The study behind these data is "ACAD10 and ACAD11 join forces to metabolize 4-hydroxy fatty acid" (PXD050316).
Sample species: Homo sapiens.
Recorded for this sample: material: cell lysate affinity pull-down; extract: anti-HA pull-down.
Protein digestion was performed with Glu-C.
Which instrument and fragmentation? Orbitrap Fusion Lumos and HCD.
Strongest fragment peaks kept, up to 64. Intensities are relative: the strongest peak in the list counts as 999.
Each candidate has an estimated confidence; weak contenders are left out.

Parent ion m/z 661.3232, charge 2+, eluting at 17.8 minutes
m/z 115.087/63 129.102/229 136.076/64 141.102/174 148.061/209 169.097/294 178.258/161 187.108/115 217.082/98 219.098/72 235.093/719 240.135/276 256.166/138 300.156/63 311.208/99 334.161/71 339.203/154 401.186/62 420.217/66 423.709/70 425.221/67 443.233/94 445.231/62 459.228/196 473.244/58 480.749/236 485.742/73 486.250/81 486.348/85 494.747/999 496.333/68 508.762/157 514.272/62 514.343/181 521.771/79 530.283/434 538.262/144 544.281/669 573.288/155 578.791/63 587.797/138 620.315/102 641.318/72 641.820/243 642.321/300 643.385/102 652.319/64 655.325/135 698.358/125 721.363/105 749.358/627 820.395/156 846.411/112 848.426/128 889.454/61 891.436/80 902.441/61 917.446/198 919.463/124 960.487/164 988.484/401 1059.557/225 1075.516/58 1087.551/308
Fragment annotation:
mz,ion
148.061,y1 +E
235.093,y2 +S
334.161,y3 +V
573.288,y6 +PAA
620.315,b5
749.358,b6 +E
846.411,b7 +P
423.709,b7(2+)
917.446,b8 +A
459.228,b8(2+)
988.484,b9 +A
494.747,b9(2+)
1087.551,b10 +V
544.281,b10(2+)
587.797,b11(2+) +S
217.082,y2-H2O
485.742,b9-H2O(2+)
578.791,b11-H2O(2+)
721.363,a6
889.454,a8
960.487,a9
1059.557,a10
652.319,parent-H2O(2+)
141.102,internal-PA-CO
169.097,internal-PA
187.108,internal-VS
240.135,internal-PAA
339.203,internal-PAAV
136.076,imm. Y
Sequence: GRDKYEPAAVSE
Probability correct: 0.99
Precursor mass error: +0.6 ppm; Bond coverage: 7 of 11; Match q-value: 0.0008; Protein match: Sodium/potassium-transporting ATPase subunit alpha-1 (ATP1A1, P05023); Protein positions: 6-17; Precursor neutral mass: 1320.632 Da; Cleavage: one end was not made by the enzyme; Residues the ladder does not order: G1-Y5